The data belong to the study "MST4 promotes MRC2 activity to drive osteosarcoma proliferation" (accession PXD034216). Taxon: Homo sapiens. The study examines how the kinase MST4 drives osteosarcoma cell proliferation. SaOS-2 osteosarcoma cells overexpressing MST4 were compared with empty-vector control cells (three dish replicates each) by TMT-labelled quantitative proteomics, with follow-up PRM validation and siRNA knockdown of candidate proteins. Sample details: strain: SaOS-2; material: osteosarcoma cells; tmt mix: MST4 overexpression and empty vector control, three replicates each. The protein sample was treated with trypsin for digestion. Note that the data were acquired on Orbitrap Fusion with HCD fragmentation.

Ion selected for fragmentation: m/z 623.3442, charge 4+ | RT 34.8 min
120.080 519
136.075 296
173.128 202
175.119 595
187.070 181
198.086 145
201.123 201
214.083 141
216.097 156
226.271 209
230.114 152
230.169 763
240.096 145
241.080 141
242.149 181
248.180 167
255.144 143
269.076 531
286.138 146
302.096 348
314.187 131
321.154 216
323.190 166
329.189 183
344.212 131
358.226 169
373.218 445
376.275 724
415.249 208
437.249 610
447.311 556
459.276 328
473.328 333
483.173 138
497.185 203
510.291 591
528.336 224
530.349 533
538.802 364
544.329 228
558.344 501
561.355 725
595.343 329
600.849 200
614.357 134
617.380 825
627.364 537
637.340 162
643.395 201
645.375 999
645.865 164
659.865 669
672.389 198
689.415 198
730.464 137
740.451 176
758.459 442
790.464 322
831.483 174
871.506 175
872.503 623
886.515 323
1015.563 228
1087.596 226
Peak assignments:
* 376.275 = y1
* 447.311 = y2
* 561.355 = y3
* 689.415 = y4
* 790.464 = y5
* 358.226 = b1
* 459.276 = b2
* 558.344 = b3
* 645.375 = b4
* 758.459 = b5
* 886.515 = b6
* 1015.563 = b7
* 544.329 = y3-17
* 672.389 = y4-17
* 627.364 = b4-18
* 740.451 = b5-18
* 530.349 = a3
* 617.380 = a4
* 730.464 = a5
* 230.169 = tag ion
Sequences that fit: {"[TMT6plex]-QTVSLQEQNTTLQTQNAK[TMT6plex]": 0.99}
PTMs: a TMT 6/10/11-plex tag on the N-terminus and a TMT 6/10/11-plex tag on K18 | Formula: C99[13C]8H182N28[15N]2O37 | Theoretical neutral mass: 2489.3491 Da | Error: -0.6 ppm | Bonds covered: 12 of 17 | Protein match: Girdin (CCDC88A, Q3V6T2) | Species: Homo sapiens